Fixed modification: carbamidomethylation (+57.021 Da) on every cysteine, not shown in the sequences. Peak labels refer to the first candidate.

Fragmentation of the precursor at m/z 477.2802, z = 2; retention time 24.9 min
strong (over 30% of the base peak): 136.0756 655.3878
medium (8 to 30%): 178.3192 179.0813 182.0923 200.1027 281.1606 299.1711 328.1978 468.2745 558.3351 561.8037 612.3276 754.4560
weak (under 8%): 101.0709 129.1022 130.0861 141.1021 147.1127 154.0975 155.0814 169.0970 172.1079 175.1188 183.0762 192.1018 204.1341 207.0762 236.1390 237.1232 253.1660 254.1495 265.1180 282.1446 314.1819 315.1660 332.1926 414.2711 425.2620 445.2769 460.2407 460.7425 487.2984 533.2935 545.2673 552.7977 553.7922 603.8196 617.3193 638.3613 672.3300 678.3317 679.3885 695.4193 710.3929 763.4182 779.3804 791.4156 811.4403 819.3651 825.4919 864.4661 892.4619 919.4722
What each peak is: [(175.1188, "y1 +R"), (487.2984, "y4 +AQL"), (558.3351, "y5 +A"), (655.3878, "y6 +P"), (328.1978, "y6 2+"), (754.4560, "y7 +V"), (825.4919, "y8 +A"), (200.1027, "b2 +QA"), (299.1711, "b3 +V"), (638.3613, "y6-NH3"), (182.0923, "b2-H2O"), (183.0762, "b2-NH3"), (281.1606, "b3-H2O"), (282.1446, "b3-NH3"), (101.0709, "a1"), (172.1079, "a2"), (468.2745, "precursor-H2O 2+"), (141.1021, "internal PA-CO"), (169.0970, "internal PA")]
Call: QAVPAAQLR
How sure: 0.99
Alternatives: -
Elemental formula: C41H72N14O12
Monoisotopic mass: 952.5454 Da
Mass error: +0.5 ppm
Share of listed intensity explained: 57%
Bond coverage: 6 of 8
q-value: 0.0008
Precursor neutral mass: 952.546 Da

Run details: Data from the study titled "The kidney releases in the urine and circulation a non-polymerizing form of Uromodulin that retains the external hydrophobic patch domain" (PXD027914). Recorded for this sample: organism: Homo sapiens; method: Orbitrap Fusion Lumos, trypsin digest, EThcD. Digestion: trypsin. Ions fragmented via HCD.